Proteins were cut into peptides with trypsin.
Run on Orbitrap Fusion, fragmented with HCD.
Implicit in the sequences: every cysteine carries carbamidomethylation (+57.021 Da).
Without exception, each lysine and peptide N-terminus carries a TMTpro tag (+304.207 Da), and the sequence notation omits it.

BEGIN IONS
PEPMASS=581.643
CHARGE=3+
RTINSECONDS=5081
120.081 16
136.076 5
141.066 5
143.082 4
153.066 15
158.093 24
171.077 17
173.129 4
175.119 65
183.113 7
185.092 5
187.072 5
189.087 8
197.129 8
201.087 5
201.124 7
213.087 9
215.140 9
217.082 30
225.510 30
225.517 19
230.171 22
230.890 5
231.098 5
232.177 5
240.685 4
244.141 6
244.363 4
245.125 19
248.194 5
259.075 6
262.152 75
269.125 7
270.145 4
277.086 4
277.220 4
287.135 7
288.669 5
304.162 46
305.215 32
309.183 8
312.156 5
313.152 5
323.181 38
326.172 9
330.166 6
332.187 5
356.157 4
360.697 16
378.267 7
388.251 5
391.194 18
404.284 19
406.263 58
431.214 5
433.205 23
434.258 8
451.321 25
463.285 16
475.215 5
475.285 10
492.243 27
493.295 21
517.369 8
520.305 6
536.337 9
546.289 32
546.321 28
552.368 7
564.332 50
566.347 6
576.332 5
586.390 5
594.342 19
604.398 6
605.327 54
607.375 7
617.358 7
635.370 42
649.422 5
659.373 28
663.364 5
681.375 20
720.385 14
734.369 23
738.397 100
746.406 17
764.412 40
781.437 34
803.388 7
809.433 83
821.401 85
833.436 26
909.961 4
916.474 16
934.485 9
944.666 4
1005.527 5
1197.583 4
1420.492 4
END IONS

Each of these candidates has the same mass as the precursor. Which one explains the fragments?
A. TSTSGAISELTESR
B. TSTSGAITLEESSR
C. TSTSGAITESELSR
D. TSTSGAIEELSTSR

The answer is A. Looking at matched b and y ions, we get 15 for A, 11 for B, 11 for C and 11 for D.

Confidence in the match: 99%
Fragment assignments: y1-NH3 (158.093), internal ST-H2O (171.077), internal IS-CO (173.129), y1 (175.119), internal IS-H2O (183.113), internal ST (189.087), internal LT-H2O (197.129), internal IS (201.124), internal TE-H2O (213.087), internal LT (215.140), internal SE (217.082), internal TE (231.098), y2-H2O (244.141), y2-NH3 (245.125), y2 (262.152), whole tag (305.215), internal ISE-H2O (312.156), internal ISE (330.166), a1 (378.267), y3 (391.194), b1 (406.263), internal SELT (431.214), y4-NH3 (475.215), b2-H2O (475.285), y4 (492.243), b2 (493.295), a3 (566.347), b3-H2O (576.332), b3 (594.342), y5 (605.327), b4-H2O (663.364), b4 (681.375), b5-H2O (720.385), y6 (734.369), b5 (738.397), a6 (781.437), y7-H2O (803.388), b6 (809.433), y7 (821.401), y8-H2O (916.474), y8 (934.485), y9 (1005.527)
Looks chimeric with: TGTAEM[+15.9949]SSILEER, 3+, precursor 581.96. Ions: y2 (304.162), y3 (433.205), b2 (463.285), y4 (546.289), b3 (564.332), b4 (635.370), y5 (659.373), y6 (746.406), b5 (764.412), y7 (833.436)